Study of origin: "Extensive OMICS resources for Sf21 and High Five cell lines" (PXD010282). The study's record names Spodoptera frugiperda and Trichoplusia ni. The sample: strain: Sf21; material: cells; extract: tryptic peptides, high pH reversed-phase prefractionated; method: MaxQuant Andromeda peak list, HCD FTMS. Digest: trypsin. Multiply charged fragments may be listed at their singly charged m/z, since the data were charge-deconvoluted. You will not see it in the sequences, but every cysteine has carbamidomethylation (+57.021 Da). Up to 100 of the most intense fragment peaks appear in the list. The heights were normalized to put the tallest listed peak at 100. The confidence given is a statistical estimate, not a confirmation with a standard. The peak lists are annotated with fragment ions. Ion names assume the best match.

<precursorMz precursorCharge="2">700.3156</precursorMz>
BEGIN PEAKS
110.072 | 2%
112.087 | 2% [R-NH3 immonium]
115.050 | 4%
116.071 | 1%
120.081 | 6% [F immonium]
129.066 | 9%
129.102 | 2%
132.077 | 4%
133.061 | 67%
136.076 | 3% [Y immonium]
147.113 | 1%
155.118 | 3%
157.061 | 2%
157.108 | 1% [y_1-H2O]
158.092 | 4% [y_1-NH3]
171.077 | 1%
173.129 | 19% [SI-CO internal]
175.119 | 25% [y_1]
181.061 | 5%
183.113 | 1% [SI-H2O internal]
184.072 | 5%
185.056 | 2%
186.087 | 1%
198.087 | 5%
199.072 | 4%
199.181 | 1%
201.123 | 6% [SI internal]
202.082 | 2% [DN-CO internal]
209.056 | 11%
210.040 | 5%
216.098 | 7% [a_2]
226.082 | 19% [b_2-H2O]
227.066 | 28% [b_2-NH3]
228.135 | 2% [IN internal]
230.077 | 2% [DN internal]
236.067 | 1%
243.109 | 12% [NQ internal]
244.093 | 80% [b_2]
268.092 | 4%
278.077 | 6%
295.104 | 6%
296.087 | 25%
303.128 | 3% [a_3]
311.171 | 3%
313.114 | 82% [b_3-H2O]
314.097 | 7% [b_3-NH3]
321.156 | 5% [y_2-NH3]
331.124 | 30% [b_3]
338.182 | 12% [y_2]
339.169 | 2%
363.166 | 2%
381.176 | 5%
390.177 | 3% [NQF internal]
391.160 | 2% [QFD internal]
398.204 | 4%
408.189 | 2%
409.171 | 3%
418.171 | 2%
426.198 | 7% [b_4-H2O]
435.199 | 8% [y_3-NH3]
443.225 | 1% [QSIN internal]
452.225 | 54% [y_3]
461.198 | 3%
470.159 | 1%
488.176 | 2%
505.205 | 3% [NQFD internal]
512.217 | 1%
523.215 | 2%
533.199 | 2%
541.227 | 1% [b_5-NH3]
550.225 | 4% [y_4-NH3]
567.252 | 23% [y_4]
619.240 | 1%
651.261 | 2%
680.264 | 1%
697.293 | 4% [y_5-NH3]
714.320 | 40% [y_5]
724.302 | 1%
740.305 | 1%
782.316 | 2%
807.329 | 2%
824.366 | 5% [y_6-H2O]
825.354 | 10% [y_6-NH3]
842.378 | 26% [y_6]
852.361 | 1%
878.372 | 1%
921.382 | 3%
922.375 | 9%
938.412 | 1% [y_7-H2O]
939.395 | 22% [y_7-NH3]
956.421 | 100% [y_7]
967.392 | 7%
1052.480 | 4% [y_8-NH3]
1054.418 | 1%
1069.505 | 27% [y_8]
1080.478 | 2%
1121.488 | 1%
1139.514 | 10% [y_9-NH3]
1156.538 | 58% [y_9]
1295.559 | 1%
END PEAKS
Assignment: DQSINQFDNYR (confidence 99%)
Modifications: none
Elemental formula: C59H86N18O22
Monoisotopic mass: 1398.6164 Da
Error: +0.2 ppm
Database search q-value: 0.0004
Precursor neutral mass: 1398.617 Da
Residues the ladder does not order: D1-Q2